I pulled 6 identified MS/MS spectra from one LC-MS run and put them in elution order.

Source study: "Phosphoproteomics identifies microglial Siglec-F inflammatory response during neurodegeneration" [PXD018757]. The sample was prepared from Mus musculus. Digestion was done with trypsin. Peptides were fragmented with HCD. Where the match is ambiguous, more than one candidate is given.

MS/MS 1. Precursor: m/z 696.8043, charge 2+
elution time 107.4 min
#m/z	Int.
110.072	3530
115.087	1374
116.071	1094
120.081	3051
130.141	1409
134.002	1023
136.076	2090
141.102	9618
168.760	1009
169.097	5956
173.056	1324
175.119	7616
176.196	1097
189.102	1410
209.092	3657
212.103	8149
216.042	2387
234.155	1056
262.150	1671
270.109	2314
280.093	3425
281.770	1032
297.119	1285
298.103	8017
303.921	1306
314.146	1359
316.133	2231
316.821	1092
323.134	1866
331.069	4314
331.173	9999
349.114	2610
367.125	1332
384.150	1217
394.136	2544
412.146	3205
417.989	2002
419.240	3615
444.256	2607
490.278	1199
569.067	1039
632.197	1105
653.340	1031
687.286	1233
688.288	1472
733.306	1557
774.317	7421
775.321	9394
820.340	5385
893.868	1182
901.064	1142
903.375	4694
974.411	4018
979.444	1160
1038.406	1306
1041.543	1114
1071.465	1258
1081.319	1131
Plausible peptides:
  GSIPAM(+15.99)SY(+79.97)APFR (probable)
Formula: C59H90N15O20PS
Calculated mass: 1391.5945 Da
Intensity explained: 24%
Cleavages seen: 6 of 11
Taxon: Mus musculus
Fragment annotation:
175.119  y1
820.340  y6
903.375  y7-CH4SO
974.411  y8-CH4SO
419.240  y3
120.081  imm. F
216.042  imm. Y(ph)
136.076  imm. Y
733.306  y5
688.288  precursor-NH3 2+
1038.406  y8
1071.465  y9-CH4SO
490.278  y4

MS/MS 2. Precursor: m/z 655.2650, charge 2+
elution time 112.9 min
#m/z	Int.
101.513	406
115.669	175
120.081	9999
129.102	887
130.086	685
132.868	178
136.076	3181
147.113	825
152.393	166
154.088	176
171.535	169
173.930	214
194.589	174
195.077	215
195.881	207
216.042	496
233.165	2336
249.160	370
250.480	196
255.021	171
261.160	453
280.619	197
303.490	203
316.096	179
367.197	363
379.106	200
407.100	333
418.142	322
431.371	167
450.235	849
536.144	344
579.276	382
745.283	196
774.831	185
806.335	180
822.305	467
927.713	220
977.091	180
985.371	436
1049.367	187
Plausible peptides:
  FLY(+79.97)YEM(+15.99)GYK (probable)
Formula: C60H81N10O19PS
Calculated mass: 1308.5138 Da
Intensity explained: 81%
Cleavages seen: 4 of 8
Taxon: Mus musculus
Fragment annotation:
120.081  imm. F
136.076  imm. Y
233.165  a2
129.102  y1-H2O
450.235  y4-CH4SO
147.113  y1
130.086  y1-NH3
216.042  imm. Y(ph)
261.160  b2
985.371  y7-CH4SO
579.276  y5-CH4SO
367.197  y3
536.144  internal-Y(+79.97)YE
407.100  internal-Y(+79.97)Y
379.106  internal-Y(+79.97)Y-CO
1049.367  y7
806.335  y6

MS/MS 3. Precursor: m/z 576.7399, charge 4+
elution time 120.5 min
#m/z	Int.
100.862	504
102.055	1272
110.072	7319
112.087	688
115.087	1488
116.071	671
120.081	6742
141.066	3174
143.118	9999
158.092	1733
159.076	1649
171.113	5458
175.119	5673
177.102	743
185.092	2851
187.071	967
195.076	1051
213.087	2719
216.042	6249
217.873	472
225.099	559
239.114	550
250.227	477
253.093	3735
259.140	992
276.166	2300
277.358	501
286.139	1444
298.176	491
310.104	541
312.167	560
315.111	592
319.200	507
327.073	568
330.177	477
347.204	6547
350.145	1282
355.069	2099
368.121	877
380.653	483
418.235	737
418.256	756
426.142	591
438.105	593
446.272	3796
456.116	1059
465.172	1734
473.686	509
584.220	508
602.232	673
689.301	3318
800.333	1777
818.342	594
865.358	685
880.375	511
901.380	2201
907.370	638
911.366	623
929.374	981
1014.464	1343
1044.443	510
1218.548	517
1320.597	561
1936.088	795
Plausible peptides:
  VADPDHDHTGFLT(+79.97)EY(+79.97)VATR (probable)
Formula: C94H140N26O38P2
Calculated mass: 2302.9297 Da
Intensity explained: 81%
Cleavages seen: 8 of 18
Fragment annotation:
143.118  a2
110.072  imm. H
120.081  imm. F
347.204  y3
216.042  imm. Y(ph)
175.119  y1
171.113  b2
446.272  y4
253.093  internal-DH
689.301  y5
141.066  internal-TG-H2O
185.092  internal-DP-CO
213.087  internal-DP
276.166  y2
901.380  y7-H3PO4
800.333  y6-H2O
465.172  internal-DPDH
158.092  y1-NH3
159.076  internal-TG
286.139  b3
1014.464  y8-H3PO4
350.145  internal-PDH
102.055  imm. E
259.140  y2-NH3
187.071  internal-AD
368.121  internal-DHD
112.087  imm. R-NH3
602.232  internal-PDHDH
818.342  y6
225.099  internal-DH-CO
239.114  internal-HT
1218.548  y10-H3PO4
330.177  y3-NH3

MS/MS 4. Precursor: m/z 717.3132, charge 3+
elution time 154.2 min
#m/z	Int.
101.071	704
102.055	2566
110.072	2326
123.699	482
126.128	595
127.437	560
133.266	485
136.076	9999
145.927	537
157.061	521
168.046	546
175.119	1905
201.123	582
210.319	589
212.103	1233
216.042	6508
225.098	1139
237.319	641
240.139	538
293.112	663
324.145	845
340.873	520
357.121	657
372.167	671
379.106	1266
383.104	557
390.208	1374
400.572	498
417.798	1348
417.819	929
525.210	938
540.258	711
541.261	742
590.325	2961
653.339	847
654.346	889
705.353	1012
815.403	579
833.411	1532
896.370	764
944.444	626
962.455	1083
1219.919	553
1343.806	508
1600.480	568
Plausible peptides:
  HSFPALY(+79.97)YEEGADSLSQR (probable)
Formula: C92H133N24O34P
Calculated mass: 2148.9154 Da
Intensity explained: 72%
Cleavages seen: 11 of 17
Taxon: Mus musculus
Fragment annotation:
136.076  imm. Y
216.042  imm. Y(ph)
590.325  y5
102.055  imm. E
110.072  imm. H
175.119  y1
833.411  y8
390.208  y3
225.098  b2
962.455  y9
705.353  y6
525.210  internal-PALY(+79.97)
653.339  b6
896.370  b7
540.258  b5
101.071  imm. Q
372.167  b3
293.112  internal-YE
357.121  internal-LY(+79.97)
944.444  y9-H2O
201.123  internal-SL
815.403  y8-H2O

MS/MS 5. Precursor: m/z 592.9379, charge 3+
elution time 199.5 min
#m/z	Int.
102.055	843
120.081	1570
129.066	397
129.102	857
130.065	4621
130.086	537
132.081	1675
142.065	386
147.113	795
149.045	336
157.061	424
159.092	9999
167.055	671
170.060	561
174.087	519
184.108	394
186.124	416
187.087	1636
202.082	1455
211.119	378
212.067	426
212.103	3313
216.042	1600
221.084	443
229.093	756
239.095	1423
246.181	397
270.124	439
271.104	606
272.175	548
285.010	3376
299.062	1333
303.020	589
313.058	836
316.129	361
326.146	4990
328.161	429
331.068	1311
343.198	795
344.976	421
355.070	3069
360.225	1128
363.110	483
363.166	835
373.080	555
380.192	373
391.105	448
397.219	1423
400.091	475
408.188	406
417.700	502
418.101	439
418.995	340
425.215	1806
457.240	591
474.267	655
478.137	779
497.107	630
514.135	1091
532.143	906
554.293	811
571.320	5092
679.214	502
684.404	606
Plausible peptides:
  NSSY(+79.97)FVEWIPNNVK (confident)
Formula: C79H114N19O26P
Calculated mass: 1775.7920 Da
Intensity explained: 52%
Cleavages seen: 9 of 13
Fragment annotation:
159.092  imm. W
571.320  y5
326.146  internal-PNN
425.215  internal-PNNV
216.042  imm. Y(ph)
120.081  imm. F
202.082  b2
360.225  y3
514.135  b4-H2O
532.143  b4
129.102  y1-H2O
102.055  imm. E
554.293  y5-NH3
147.113  y1
343.198  y3-NH3
478.137  internal-SY(+79.97)F
474.267  y4
684.404  y6
271.104  b3-H2O
457.240  y4-NH3
130.086  y1-NH3
174.087  a2
679.214  b5
400.091  internal-SSY(+79.97)-H2O
418.101  internal-SSY(+79.97)
328.161  internal-NNV
246.181  y2

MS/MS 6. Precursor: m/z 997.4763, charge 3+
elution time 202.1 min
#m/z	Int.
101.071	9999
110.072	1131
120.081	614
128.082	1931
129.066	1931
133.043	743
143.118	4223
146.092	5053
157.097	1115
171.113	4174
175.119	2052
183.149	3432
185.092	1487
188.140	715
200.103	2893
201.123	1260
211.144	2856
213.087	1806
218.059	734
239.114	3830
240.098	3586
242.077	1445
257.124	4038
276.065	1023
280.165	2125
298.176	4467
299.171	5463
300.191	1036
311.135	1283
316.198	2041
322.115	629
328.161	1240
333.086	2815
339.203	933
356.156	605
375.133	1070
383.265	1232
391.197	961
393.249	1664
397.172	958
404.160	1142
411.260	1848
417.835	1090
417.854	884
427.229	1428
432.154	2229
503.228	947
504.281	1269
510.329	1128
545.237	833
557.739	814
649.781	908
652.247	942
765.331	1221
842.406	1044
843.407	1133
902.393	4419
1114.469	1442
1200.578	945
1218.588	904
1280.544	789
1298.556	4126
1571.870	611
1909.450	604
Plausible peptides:
  VAQQPLSLVGC(+57.02)DVLPDPSPDHLY(+79.97)SFR (probable)
Formula: C130H201N34O43PS
Calculated mass: 2989.4045 Da
Intensity explained: 52%
Cleavages seen: 9 of 25
Taxon: Mus musculus
Fragment annotation:
101.071  imm. Q
299.171  b3
298.176  internal-PLS
902.393  y6
143.118  a2
171.113  b2
1298.556  y10
333.086  internal-GC(+57.02)D
432.154  internal-VGC(+57.02)D
280.165  internal-PLS-H2O
175.119  y1
411.260  internal-PLSL
1114.469  y8
427.229  b4
328.161  internal-AQQ
765.331  y5
110.072  imm. H
510.329  internal-PLSLV
375.133  internal-C(+57.02)DV
300.191  internal-SLV
397.172  internal-PDPS
652.247  y4
339.203  internal-QPL
649.781  y10 2+
557.739  y8 2+
1280.544  y10-H2O
133.043  imm. C(cam)
120.081  imm. F